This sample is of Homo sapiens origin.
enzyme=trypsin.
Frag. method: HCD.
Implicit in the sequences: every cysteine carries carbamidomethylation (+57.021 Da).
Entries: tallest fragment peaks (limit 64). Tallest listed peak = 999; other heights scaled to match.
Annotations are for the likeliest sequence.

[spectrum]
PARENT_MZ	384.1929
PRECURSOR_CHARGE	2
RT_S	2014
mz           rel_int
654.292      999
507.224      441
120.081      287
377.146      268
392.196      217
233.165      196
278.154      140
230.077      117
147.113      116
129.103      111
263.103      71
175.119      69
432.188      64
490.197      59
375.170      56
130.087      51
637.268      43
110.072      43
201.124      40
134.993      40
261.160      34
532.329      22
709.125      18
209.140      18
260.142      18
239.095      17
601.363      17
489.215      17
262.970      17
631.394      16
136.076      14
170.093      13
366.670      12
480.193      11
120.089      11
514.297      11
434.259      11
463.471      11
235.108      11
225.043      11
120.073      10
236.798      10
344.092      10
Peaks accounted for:
120.081 F immonium
129.103 y1-H2O
130.087 y1-NH3
147.113 y1
230.077 int DN
233.165 a2
235.108 int FD-CO
260.142 y2-H2O
261.160 b2
263.103 int FD
278.154 y2
375.170 y3-NH3
377.146 int FDN
392.196 y3
489.215 y4-H2O
490.197 y4-NH3
507.224 y4
637.268 y5-NH3
654.292 y5
Match: IFDNMK
Match confidence: 99%
Other candidates: none
Elemental formula: C34H54N8O10S
Theoretical neutral mass: 766.3684 Da
Cleavages seen: 5 of 5
Precursor neutral mass: 766.371 Da
Residues the ladder does not order: none